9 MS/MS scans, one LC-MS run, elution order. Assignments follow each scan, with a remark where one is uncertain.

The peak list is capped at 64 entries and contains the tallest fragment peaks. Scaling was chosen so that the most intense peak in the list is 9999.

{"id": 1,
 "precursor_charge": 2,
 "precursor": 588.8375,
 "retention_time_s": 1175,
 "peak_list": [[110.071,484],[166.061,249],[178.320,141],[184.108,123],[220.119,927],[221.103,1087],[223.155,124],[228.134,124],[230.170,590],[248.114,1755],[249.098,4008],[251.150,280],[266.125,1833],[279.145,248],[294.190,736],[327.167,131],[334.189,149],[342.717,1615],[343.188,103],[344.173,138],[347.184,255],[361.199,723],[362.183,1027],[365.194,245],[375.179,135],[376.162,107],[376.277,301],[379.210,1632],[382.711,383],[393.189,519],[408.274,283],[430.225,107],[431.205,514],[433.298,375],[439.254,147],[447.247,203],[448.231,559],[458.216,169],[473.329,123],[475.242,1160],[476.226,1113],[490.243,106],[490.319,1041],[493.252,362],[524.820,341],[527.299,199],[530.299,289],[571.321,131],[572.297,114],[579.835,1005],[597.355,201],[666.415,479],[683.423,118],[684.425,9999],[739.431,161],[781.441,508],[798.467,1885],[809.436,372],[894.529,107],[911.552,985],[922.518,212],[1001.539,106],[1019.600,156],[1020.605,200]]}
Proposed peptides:
1) QHLNPPGGK[+229.1629]	99%
Formula: C49[13C]4H86N15[15N]O14
Error: -0.8 ppm
Bond coverage: 7 of 8
Fragment matches:
110.071,Imm-H
223.155,int. HL-28
228.134,int. LN
230.170,tag ion
248.114,b2-18
249.098,b2-17
251.150,int. HL
266.125,b2
294.190,y4^2
342.717,y5^2
361.199,b3-18
362.183,b3-17
365.194,int. HLN
376.277,y1
379.210,b3
433.298,y2
475.242,b4-18
476.226,b4-17
490.319,y3
493.252,b4
572.297,b5-18
579.835,parent-18^2
684.425,y5
781.441,y6-17
798.467,y6
894.529,y7-17
911.552,y7

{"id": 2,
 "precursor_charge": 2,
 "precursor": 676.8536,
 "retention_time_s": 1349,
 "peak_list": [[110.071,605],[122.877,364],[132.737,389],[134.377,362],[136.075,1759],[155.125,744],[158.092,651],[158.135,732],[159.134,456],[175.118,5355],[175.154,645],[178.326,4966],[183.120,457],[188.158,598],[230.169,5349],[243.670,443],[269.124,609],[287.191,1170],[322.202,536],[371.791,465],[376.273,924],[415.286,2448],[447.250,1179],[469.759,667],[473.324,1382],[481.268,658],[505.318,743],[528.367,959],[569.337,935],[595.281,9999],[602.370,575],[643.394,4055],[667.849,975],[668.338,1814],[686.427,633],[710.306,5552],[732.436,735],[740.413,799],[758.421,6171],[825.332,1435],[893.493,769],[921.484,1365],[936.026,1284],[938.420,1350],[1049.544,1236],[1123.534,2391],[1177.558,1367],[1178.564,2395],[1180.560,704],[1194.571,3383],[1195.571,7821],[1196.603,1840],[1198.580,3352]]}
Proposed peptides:
1) GK[+229.1629]LDDYQER	99%
Formula: C55[13C]4H94N15[15N]O20
Error: -0.6 ppm
Bond coverage: 7 of 8
Fragment matches:
136.075,Imm-Y
158.092,y1-17
175.118,y1
230.169,tag ion
322.202,b4^2
415.286,b2
528.367,b3
595.281,y4
643.394,b4
667.849,parent-18^2
668.338,parent-17^2
710.306,y5
740.413,b5-18
758.421,b5
825.332,y6
893.493,a6
921.484,b6
938.420,y7
1049.544,b7

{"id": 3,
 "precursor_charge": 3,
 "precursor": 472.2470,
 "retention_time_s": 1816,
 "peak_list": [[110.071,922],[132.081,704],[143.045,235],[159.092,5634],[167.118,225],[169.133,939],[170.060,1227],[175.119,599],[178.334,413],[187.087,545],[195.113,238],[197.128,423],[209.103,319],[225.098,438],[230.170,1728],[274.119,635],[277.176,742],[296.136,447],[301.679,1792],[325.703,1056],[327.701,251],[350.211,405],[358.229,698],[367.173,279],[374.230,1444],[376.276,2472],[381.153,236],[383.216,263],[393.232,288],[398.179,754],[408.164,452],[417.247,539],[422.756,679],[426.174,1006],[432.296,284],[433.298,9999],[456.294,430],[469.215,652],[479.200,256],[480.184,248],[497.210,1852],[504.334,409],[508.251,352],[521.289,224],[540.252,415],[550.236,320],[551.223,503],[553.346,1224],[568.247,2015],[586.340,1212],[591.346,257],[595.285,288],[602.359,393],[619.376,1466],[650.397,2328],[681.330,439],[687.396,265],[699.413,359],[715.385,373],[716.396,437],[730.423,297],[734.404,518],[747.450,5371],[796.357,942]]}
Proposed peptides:
1) SNSHAAIDWGK[+229.1629]	99%
Formula: C59[13C]4H96N17[15N]O19
Error: -0.8 ppm
Bond coverage: 7 of 10
Fragment matches:
110.071,Imm-H
159.092,Imm-W
209.103,int. HA
225.098,int. SH
230.170,tag ion
296.136,int. SHA
301.679,y3-17^2
367.173,int. SHAA
376.276,y1
398.179,a4
408.164,b4-18
426.174,b4
433.298,y2
469.215,a5
479.200,b5-18
480.184,b5-17
497.210,b5
540.252,a6
550.236,b6-18
551.223,b6-17
568.247,b6
619.376,y3
681.330,b7
716.396,y4-18
734.404,y4
796.357,b8

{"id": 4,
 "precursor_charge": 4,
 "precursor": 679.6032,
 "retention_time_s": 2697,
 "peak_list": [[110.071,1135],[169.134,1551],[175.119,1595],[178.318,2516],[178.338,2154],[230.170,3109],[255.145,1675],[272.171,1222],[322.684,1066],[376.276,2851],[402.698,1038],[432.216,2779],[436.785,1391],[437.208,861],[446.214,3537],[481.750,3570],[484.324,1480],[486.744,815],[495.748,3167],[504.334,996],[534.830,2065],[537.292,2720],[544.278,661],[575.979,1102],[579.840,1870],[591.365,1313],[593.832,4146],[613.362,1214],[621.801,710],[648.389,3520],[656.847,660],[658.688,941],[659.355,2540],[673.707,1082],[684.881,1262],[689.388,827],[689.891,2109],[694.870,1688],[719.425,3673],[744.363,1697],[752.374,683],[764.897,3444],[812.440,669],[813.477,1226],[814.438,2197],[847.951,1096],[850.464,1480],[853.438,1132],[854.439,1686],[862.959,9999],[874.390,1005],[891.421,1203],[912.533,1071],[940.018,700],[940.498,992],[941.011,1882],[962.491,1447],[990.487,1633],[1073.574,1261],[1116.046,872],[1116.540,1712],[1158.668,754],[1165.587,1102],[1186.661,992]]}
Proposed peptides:
1) [+229.1629]-REEC[+57.0215]SVPVC[+57.0215]GQDRVTVEVIPR via the M+1 peak	99%
Formula: C110[13C]4H193N34[15N]O37S2
Bond coverage: 14 of 20
Fragment matches:
175.119,y1
230.170,tag ion
255.145,y2-17
272.171,y2
322.684,b3^2
402.698,b4^2
437.208,b5-18^2
446.214,b5^2
484.324,y4
486.744,b6-18^2
495.748,b6^2
534.830,y9^2
544.278,b7^2
613.362,y5
684.881,y12^2
744.363,b17^3
764.897,y13^2
813.477,y7
814.438,y14^2
854.439,y15-17^2
862.959,y15^2
874.390,b5-17
891.421,b5
962.491,a6
990.487,b6
1116.046,b17^2
1116.540,b17^2 M+1
1165.587,b18^2

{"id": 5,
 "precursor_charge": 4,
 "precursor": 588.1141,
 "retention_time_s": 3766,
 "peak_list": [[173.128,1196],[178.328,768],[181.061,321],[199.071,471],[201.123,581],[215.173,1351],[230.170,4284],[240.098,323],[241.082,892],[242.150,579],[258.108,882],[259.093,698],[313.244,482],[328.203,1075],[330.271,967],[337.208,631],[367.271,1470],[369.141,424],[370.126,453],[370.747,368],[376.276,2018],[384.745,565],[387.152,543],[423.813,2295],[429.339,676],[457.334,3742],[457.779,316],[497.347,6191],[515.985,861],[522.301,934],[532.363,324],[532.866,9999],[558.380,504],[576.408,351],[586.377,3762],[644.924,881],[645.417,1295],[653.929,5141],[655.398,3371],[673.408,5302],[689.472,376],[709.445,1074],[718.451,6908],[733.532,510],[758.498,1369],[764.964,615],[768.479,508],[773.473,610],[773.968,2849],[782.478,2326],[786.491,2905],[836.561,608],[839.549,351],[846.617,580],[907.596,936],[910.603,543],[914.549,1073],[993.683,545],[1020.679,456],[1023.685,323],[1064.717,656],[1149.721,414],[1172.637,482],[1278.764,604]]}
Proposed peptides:
1) K[+229.1629]VESLQEEIAFLK[+229.1629]K[+229.1629]	99%
Formula: C100[13C]12H188N21[15N]3O29
Error: -0.6 ppm
Bond coverage: 12 of 13
Fragment matches:
173.128,int. SL-28
201.123,int. SL
230.170,tag ion
240.098,int. QE-18
241.082,int. EE-18
242.150,int. LQ
258.108,int. QE
259.093,int. EE
328.203,b4-18^2
330.271,a1
337.208,b4^2
367.271,y2^2
369.141,int. QEE-18
376.276,y1
384.745,b5-18^2
387.152,int. QEE
423.813,y3^2
429.339,a2
457.334,b2
457.779,b6^2
497.347,y4^2
522.301,b7^2
532.866,y5^2
558.380,a3
586.377,b3
644.924,y7-18^2
645.417,y7-17^2
653.929,y7^2
655.398,b4-18
673.408,b4
709.445,y8-18^2
718.451,y8^2
733.532,y2
758.498,a5
768.479,b5-18
773.473,y9-18^2
773.968,y9-17^2
782.478,y9^2
786.491,b5
846.617,y3
914.549,b6
993.683,y4
1064.717,y5
1172.637,b8

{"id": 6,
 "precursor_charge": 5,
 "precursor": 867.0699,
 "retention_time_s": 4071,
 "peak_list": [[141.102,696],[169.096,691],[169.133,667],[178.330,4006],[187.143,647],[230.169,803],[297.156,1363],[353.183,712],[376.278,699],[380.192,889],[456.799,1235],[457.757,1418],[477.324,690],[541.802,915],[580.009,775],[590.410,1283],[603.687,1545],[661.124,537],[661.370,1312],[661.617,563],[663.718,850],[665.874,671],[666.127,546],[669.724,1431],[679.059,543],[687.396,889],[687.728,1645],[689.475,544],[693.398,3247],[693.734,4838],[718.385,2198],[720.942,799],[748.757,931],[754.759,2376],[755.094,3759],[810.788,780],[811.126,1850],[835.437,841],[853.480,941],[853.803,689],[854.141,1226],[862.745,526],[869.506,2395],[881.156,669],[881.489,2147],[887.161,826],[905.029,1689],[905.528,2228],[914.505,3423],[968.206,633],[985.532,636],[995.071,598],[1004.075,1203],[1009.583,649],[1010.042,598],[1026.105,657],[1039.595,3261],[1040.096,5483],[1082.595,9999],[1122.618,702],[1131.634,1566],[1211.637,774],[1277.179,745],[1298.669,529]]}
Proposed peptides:
1) [+229.1629]-RVEIQMPK[+229.1629]PAEAPTAPSP[+15.9949]AQTLENSEPAPVSQLQSR via the M+2 peak	80%
2) [+229.1629]-RVEIQMPK[+229.1629]PAEAPTAP[+15.9949]SPAQTLENSEPAPVSQLQSR via the M+2 peak	10%
Fragment matches under the best match:
141.102,int. PA-28
169.096,int. PA
230.169,tag ion
457.757,y8^2
541.802,y10^2
580.009,b11^3
603.687,b12^3
669.724,b14^3
693.398,b15^3
693.734,b15^3 M+1
718.385,y6
720.942,b8^2
754.759,b17^3
755.094,b17^3 M+1
869.506,b11^2
905.029,b12^2
905.528,b12^2 M+1
914.505,y8
995.071,b14-18^2
1004.075,b14^2
1039.595,b15^2
1040.096,b15^2 M+1
1082.595,y10
1131.634,b17^2
1211.637,y11
1298.669,y12

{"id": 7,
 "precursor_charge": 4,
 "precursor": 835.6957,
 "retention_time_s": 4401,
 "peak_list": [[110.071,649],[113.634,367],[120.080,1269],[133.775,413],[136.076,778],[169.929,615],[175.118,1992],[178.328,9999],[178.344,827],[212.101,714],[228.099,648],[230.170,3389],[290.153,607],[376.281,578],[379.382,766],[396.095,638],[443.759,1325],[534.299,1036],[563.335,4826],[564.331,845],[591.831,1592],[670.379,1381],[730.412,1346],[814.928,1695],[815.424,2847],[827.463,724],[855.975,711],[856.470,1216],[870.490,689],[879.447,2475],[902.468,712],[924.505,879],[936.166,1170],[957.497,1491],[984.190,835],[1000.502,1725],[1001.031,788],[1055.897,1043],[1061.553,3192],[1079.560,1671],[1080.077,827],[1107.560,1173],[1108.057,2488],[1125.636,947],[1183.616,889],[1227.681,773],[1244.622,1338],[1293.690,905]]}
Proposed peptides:
1) [+229.1629]-C[+57.0215]AVGLRQPAPFSDEIEVDFSK[+229.1629]PYVR via the M+1 peak	90%
Formula: C145[13C]8H238N36[15N]2O43S
Bond coverage: 9 of 24
Fragment matches:
120.080,Imm-F
136.076,Imm-Y
175.118,y1
230.170,tag ion
443.759,b6^2
534.299,y4
563.335,y7^2
591.831,b9^2
670.379,y9^2
730.412,b5
814.928,b13^2
815.424,b13^2 M+1
855.975,y12^2
856.470,y12^2 M+1
879.447,b14^2
1000.502,b16^2
1107.560,b18^2
1108.057,b18^2 M+1

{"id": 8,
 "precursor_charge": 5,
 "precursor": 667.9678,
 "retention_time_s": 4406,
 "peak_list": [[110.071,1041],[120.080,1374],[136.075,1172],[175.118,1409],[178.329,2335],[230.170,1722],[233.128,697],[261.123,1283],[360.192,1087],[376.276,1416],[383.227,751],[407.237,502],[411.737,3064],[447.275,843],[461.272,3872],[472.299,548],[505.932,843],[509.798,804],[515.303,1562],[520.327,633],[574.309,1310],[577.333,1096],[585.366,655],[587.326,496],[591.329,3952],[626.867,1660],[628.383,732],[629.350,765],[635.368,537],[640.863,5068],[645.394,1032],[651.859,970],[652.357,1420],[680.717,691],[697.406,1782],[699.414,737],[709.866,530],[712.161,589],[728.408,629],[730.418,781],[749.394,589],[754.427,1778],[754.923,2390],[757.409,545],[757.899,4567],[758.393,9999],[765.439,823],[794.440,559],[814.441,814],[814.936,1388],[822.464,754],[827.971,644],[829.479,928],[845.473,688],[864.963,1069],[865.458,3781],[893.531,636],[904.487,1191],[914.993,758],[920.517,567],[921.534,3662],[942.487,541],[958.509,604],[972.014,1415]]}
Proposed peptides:
1) [+229.1629]-GIDIHGVPYVINVTLPDEK[+229.1629]QN[+0.9840]YVHR	90%
2) [+229.1629]-GIDIHGVPYVINVTLPDEK[+229.1629]Q[+0.9840]NYVHR	10%
Formula: C146[13C]8H241N37[15N]2O43
Error: -1.6 ppm
Bond coverage: 17 of 24
Fragment matches under the best match:
110.071,Imm-H
136.075,Imm-Y
175.118,y1
230.170,tag ion
233.128,int. PY-28
261.123,int. PY
360.192,int. VPY
383.227,b5^2
411.737,b6^2
461.272,b7^2
505.932,y10^3
509.798,b8^2
515.303,b3
574.309,y4
591.329,b9^2
628.383,b4
640.863,b10^2
652.357,y8^2
697.406,b11^2
709.866,y9^2
754.427,b12^2
754.923,b12^2 M+1
758.393,y10^2
765.439,b5
814.936,y11^2
822.464,b6
845.473,b14-18^2
865.458,y12^2
914.993,y13^2
921.534,b7
972.014,y14^2

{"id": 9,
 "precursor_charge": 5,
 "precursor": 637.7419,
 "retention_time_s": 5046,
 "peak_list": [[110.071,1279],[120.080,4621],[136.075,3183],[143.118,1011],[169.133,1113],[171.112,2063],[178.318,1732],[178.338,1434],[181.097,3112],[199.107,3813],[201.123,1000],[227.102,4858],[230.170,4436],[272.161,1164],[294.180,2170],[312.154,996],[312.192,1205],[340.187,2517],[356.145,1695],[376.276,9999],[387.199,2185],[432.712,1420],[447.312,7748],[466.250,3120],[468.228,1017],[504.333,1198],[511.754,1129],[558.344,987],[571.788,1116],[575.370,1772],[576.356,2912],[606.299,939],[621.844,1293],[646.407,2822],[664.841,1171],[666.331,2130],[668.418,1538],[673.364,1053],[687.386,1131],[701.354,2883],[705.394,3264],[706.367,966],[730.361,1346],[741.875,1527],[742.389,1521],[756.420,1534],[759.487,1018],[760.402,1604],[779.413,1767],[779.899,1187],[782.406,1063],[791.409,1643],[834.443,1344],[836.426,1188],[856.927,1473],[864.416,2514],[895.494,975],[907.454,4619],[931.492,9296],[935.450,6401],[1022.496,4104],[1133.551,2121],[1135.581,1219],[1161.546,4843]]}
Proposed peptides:
1) VATPVDWK[+229.1629]DGDSVMVLPTIPEEEAK[+229.1629]	90%
Formula: C137[13C]8H232N30[15N]2O45S
Error: -1.5 ppm
Bond coverage: 9 of 24
Fragment matches:
143.118,a2
171.112,b2
230.170,tag ion
272.161,b3
294.180,int. LPT-18
312.154,int. PVD
312.192,int. LPT
340.187,int. IPE
356.145,int. PEE
376.276,y1
447.312,y2
466.250,y6^2
558.344,y3-18
576.356,y3
621.844,y9^2
687.386,y4-18
705.394,y4
741.875,b12-18^2
791.409,b13-18^2
834.443,y5
856.927,b14-18^2
931.492,y6

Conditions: Derived from Homo sapiens. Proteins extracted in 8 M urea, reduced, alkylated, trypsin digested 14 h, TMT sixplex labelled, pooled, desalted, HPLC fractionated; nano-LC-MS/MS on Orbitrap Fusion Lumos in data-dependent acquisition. Sample conditions: material: cultured cells. Digestion: trypsin. Run on Orbitrap Fusion Lumos, fragmented with HCD.